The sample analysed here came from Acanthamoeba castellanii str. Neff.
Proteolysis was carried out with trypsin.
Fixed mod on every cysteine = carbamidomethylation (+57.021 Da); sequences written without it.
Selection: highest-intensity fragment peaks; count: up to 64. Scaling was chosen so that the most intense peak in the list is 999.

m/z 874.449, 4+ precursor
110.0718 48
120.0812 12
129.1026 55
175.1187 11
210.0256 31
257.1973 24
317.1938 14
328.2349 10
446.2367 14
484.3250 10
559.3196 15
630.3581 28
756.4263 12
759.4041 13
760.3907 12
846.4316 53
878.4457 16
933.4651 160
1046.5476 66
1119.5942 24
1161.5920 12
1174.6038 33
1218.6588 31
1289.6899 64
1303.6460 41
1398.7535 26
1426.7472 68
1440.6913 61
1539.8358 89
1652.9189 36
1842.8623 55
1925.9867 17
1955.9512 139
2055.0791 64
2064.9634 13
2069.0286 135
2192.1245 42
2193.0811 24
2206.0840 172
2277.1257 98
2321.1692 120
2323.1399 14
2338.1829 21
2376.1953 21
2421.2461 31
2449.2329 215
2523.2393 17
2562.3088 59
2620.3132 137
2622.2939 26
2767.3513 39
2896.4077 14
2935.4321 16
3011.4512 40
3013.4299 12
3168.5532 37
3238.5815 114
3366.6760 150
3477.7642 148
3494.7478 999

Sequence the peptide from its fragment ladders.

Precursor: m/z 874.449; charge: 4+; neutral mass: 3493.767 Da.

From the C-terminus, the y series, with water plus one proton (19.018) as its origin:
y1 175.1187: +156.1009 = R
y3 317.1938: +142.0751 = perhaps A + A
y4 446.2367: +129.0429 = E
y5 559.3196: +113.0829 = L/I
y6 630.3581: +71.0385 = A
y7 759.4041: +129.0460 = E
y8 846.4316: +87.0275 = S
y9 933.4651: +87.0335 = S
y10 1046.5476: +113.0825 = L/I
y11 1174.6038: +128.0562 = Q
y12 1303.6460: +129.0422 = E
y(n) 1842.8623: +539.2163 = unidentified residues
y(n) 1955.9512: +113.0889 = L/I
y(n) 2069.0286: +113.0774 = L/I
y(n) 2206.0840: +137.0554 = H
y(n) 2277.1257: +71.0417 = A
y(n) 2376.1953: +99.0696 = V
y(n) 2620.3132: +244.1179 = possibly F + P, or L/I + M
y(n) 2896.4077: +276.0945 = possibly E + F, or E + M(+15.99)
y(n) 3011.4512: +115.0435 = D
y(n) 3238.5815: +227.1303 = possibly A + R, or L/I + N, or Q + V
y(n) 3366.6760: +128.0945 = K
Final y -> MH+: 128.10 = K

With a proton (1.007) as the starting point, the b ladder from the N-terminus reads:
b2 257.1973: +256.1900 = perhaps K + K
b3 328.2349: +71.0376 = A
b(n) 484.3250: +156.0901 = possibly R, or G + V
b(n) 1119.5942: +635.2692 = unidentified residues
b(n) 1218.6588: +99.0646 = V
b(n) 1289.6899: +71.0311 = A
b(n) 1426.7472: +137.0573 = H
b(n) 1539.8358: +113.0886 = L/I
b(n) 1652.9189: +113.0831 = L/I
b(n) 2055.0791: +402.1602 = unidentified residues
b(n) 2192.1245: +137.0454 = H
b(n) 2321.1692: +129.0447 = E
b(n) 2449.2329: +128.0637 = Q
b(n) 2562.3088: +113.0759 = L/I

Putting the steps together: KKA[gap 156.0901]D[gap 276.0945][gap 244.1179]VAHLL[gap 402.1602]HEQLSSEALE[gap 142.0751]R. This is not a full sequence. L stands for leucine or isoleucine, which have the same mass.

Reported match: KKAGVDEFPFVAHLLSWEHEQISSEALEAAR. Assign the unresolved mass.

GV weighs 156.090, for the gap of 156.0901.
EF weighs 276.111, for the gap of 276.0945.
PF weighs 244.121, for the gap of 244.1179.
SWE weighs 402.154, for the gap of 402.1602.
AA weighs 142.074, for the gap of 142.0751.
Calculated mass 3493.763 Da; observed 3493.767 Da.

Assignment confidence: 99%
Identified fragments: 175.1187 [y1 +R] | 317.1938 [y3 +AA] | 446.2367 [y4 +E] | 559.3196 [y5 +L] | 630.3581 [y6 +A] | 759.4041 [y7 +E] | 846.4316 [y8 +S] | 933.4651 [y9 +S] | 1046.5476 [y10 +I] | 1174.6038 [y11 +Q] | 1303.6460 [y12 +E] | 1842.8623 [y16] | 1955.9512 [y17 +L] | 2069.0286 [y18 +L] | 2206.0840 [y19 +H] | 2277.1257 [y20 +A] | 2376.1953 [y21 +V] | 2523.2393 [y22 +F] | 2620.3132 [y23 +P] | 2896.4077 [y25 +EF] | 3011.4512 [y26 +D] | 3238.5815 [y29 +AGV] | 3366.6760 [y30 +K] | 257.1973 [b2 +KK] | 129.1026 [b2++] | 328.2349 [b3 +A] | 484.3250 [b5 +GV] | 1119.5942 [b10] | 1218.6588 [b11 +V] | 1289.6899 [b12 +A] | 1426.7472 [b13 +H] | 1539.8358 [b14 +L] | 1652.9189 [b15 +L] | 2055.0791 [b18 +SWE] | 2192.1245 [b19 +H] | 2321.1692 [b20 +E] | 2449.2329 [b21 +Q] | 2562.3088 [b22 +I] | 1398.7535 [a13] | 2421.2461 [a21] | 110.0718 [imm H] | 120.0812 [imm F]